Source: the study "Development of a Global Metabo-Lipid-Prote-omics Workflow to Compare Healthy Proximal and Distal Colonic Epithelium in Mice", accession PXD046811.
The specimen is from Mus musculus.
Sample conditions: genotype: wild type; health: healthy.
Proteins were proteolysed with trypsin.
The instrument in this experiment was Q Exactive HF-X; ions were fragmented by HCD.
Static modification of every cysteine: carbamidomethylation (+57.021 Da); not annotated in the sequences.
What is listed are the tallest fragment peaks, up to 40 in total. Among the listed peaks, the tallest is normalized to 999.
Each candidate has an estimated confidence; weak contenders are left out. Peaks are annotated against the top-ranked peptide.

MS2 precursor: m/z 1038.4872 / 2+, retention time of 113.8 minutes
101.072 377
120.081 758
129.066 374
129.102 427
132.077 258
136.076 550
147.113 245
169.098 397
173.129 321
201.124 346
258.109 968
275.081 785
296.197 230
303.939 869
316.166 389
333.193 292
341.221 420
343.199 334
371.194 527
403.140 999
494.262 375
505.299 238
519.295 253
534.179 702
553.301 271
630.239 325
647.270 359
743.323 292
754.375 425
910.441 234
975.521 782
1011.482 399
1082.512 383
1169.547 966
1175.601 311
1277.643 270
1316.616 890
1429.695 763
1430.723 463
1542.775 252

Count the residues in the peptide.
17 amino acid residues.

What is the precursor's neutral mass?
2074.960 Da [(m/z − 1.00728) × 2].

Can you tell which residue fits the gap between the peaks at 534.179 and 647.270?
That is a gap of 113.091, so it matches leucine or isoleucine (L/I) (residue mass 113.084).

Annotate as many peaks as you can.
y1 +K (147.113); y2 +W (333.193); y4 +SV (519.295); y7 +FED (910.441); y8 +T (1011.482); y9 +A (1082.512); y10 +S (1169.547); y11 +F (1316.616); y12 +L (1429.695); y13 +L (1542.775); b2 +NC (275.081); b3 +Q (403.140); b4 +M (534.179); b5 +L (647.270); y1-H2O (129.102); y2-NH3 (316.166); b5-NH3 (630.239); b6-NH3 (743.323); Imm-Q (101.072); Imm-F (120.081)

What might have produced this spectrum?
1) NCQMLLFSATFEDSVWK (firm, 99%)